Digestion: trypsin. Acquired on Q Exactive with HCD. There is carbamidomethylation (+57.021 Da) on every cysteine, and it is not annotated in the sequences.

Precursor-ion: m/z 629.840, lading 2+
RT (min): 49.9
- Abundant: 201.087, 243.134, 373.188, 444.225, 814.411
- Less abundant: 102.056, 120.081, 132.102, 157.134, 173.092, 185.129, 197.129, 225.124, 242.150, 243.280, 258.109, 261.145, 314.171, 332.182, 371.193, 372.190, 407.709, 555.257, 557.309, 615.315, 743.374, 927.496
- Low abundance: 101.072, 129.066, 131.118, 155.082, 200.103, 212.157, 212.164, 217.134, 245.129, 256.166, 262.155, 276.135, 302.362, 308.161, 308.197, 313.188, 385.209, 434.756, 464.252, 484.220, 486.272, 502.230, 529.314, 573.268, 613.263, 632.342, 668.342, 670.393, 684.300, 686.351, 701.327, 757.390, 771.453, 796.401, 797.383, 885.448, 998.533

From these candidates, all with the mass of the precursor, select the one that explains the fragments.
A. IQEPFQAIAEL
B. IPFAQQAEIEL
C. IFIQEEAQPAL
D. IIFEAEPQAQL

IQEPFQAIAEL (A). The matched b and y ions number 10 for A, 5 for B, 3 for C and 2 for D.

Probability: 99%
Ions assigned: 132.10 (y1+), 261.15 (y2+), 332.18 (y3+), 242.15 (b2+), 371.19 (b3+), 615.32 (b5+), 743.37 (b6+), 814.41 (b7+), 927.50 (b8+), 998.53 (b9+), 243.13 (y2-H2O+), 314.17 (y3-H2O+), 225.12 (b2-NH3+), 796.40 (b7-H2O+), 797.38 (b7-NH3+), 256.17 (internal AIA), 313.19 (internal QAI), 373.19 (internal PFQ), 385.21 (internal AIAE), 444.23 (internal PFQA), 502.23 (internal QEPF), 557.31 (internal PFQAI), 101.07 (Q immonium), 102.06 (E immonium), 120.08 (F immonium)